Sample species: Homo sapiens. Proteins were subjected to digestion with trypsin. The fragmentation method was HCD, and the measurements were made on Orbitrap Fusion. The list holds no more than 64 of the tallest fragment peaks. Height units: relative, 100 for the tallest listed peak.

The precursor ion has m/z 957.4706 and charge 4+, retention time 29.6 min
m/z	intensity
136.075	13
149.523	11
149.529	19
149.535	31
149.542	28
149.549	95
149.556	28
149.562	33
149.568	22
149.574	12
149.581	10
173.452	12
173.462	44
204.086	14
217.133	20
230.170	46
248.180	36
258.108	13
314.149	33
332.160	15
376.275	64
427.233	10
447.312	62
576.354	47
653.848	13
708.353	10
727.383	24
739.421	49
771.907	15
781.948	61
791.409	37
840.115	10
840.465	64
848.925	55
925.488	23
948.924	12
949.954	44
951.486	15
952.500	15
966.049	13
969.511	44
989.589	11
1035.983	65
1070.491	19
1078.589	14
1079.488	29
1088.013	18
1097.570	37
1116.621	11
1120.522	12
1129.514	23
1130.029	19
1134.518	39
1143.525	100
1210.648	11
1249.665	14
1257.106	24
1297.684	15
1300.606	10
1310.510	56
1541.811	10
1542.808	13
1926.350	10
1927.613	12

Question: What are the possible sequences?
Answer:
#1 [TMT6plex]-C[Carbamidomethyl]K[TMT6plex]LEEMGFQDSDGDSQPFSLQETYEAK[TMT6plex] [99%]

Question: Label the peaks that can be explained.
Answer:
ion	m/z
immonium Y	136.075
intact tag	230.170
internal-QE	258.108
internal-PFS-H2O	314.149
internal-PFS	332.160
y1	376.275
y2	447.312
y3	576.354
b7++	653.848
b8++	727.383
y4	739.421
b9++	791.409
y5	840.465
b10++	848.925
b12++	949.954
y6-H2O	951.486
y6	969.511
b4	989.589
b14++	1035.983
b15-H2O++	1070.491
b15++	1079.488
y7	1097.570
b16-H2O++	1134.518
b16++	1143.525
y8	1210.648
b6	1249.665
y9	1297.684
b19-NH3++	1300.606
y11	1541.811
y11 isotope	1542.808

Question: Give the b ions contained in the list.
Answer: b4, b6, b7, b8, b9, b10, b12, b14, b15 and b16.

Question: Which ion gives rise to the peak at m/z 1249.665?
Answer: The ion at m/z 1249.665 is b6, corresponding to the first 6 residues (CKLEEM), charge 1+.

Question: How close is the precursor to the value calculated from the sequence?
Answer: The mass error is +5.5 ppm, as the calculated m/z is 957.4653.

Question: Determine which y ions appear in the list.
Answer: y1, y2, y3, y4, y5, y6, y7, y8, y9 and y11.